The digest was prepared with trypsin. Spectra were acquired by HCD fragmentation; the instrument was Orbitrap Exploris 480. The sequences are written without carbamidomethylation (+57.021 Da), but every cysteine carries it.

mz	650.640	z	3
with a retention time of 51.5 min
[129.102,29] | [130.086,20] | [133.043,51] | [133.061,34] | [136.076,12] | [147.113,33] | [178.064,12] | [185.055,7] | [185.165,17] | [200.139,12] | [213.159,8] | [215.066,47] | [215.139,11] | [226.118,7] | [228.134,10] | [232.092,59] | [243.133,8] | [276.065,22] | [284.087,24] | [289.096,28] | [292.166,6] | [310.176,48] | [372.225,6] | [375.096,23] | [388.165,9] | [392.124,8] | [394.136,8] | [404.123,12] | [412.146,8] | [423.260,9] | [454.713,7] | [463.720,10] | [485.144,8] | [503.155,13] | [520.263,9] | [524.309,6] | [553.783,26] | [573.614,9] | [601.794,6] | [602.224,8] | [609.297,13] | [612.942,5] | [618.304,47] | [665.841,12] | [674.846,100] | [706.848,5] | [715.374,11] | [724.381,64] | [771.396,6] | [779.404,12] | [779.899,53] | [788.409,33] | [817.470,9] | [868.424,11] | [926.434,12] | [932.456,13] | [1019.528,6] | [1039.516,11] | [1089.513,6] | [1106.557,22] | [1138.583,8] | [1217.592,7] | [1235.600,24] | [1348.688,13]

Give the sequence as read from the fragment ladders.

With m/z 650.640 and charge 3+, the precursor has a neutral mass of 1948.898 Da.

From the C-terminus, the y series, with water plus one proton (19.018) as its origin:
y1 147.113: +128.095 = K
y2 310.176: +163.063 = Y
y3 423.260: +113.084 = L/I
y4 524.309: +101.049 = T
y6 817.470: +293.161 = a gap that fits H + R (order open)
y8 1019.528: +202.058 = a gap that fits A + M, or D + S (order open)
y9 1106.557: +87.029 = S
y10 1235.600: +129.043 = E
y11 1348.688: +113.088 = L/I
The last y ion falls 601.22 short of MH+, which corresponds to an open gap

b ladder, read from the N-terminal end, beginning with a proton (1.007):
b? 215.066: +214.059 = an open gap
b? 375.096: +160.030 = C(+57.02)
b? 503.155: +128.059 = Q
b? 602.224: +99.069 = V

These singly charged ions give only part of the sequence: [gap 214.059]CQVLES[gap 202.058][gap 293.161]TLYK. L stands for leucine or isoleucine, which have the same mass.

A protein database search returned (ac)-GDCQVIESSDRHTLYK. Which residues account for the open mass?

The gap of 214.059 is (ac)-GD, calculated 214.059.
The gap of 202.058 is SD, calculated 202.059.
The gap of 293.161 is RH, calculated 293.160.
The whole peptide comes to 1948.895 Da, against 1948.898 measured.

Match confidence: 0.99
Matched peaks: {"674.846": "y_11(2+)", "724.381": "y_12(2+)", "779.899": "y_13-NH3(2+)", "133.043": "imm. C(cam)", "310.176": "y_2", "215.066": "b_2", "618.304": "y_10(2+)", "788.409": "y_13(2+)", "147.113": "y_1", "129.102": "y_1-H2O", "289.096": "CQ internal", "553.783": "y_9(2+)", "1235.600": "y_10", "375.096": "b_3", "276.065": "DC internal", "1106.557": "y_9", "130.086": "y_1-NH3", "185.165": "VI-CO internal", "503.155": "b_4", "1348.688": "y_11", "609.297": "y_10-H2O(2+)", "404.123": "DCQ internal", "665.841": "y_11-H2O(2+)", "136.076": "imm. Y", "200.139": "QV-CO internal", "779.404": "y_13-H2O(2+)", "868.424": "y_14(2+)", "215.139": "TL internal", "715.374": "y_12-H2O(2+)", "228.134": "QV internal", "817.470": "y_6", "423.260": "y_3", "388.165": "CQV internal", "213.159": "VI internal", "602.224": "b_5", "485.144": "b_4-H2O", "243.133": "IE internal", "1217.592": "y_10-H2O", "524.309": "y_4", "1019.528": "y_8", "292.166": "y_2-H2O"}